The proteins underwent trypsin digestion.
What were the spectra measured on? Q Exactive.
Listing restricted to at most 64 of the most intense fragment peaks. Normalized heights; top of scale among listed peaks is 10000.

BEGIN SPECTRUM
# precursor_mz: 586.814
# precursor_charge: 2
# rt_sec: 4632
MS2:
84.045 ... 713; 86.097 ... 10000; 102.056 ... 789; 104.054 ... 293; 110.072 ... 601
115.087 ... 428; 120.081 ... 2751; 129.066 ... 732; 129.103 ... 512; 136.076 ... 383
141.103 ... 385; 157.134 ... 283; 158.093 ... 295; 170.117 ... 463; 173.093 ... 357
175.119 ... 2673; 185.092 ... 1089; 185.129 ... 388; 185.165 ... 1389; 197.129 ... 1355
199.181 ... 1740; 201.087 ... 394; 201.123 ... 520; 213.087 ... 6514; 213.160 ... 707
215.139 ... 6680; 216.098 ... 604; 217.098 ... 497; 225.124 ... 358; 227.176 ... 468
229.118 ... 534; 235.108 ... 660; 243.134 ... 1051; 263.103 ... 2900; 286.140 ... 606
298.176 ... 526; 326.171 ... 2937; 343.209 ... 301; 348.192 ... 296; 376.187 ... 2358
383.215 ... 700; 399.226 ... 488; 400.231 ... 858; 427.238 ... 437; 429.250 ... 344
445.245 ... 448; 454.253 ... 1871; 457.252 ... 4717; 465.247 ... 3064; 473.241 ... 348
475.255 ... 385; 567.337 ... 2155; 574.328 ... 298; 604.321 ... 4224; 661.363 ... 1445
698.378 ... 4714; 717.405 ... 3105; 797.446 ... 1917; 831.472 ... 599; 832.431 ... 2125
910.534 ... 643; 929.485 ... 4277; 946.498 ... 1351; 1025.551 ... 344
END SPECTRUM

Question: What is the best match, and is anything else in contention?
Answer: {"FDLVMLAAHR": "firm"}

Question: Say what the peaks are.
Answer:
y1+ 175.119
y3+ 383.215
y4+ 454.253
y5+ 567.337
y6+ 698.378
y7+ 797.446
y7++ 399.226
y8+ 910.534
y9+ 1025.551
b2+ 263.103
b3+ 376.187
b4+ 475.255
y1-NH3+ 158.093
a2+ 235.108
a3+ 348.192
internal LA-CO 157.134
internal LA 185.129
internal LV-CO 185.165
internal DL-CO 201.123
internal LV 213.160
internal DL 229.118
L/I immonium 86.097
M immonium 104.054
H immonium 110.072
F immonium 120.081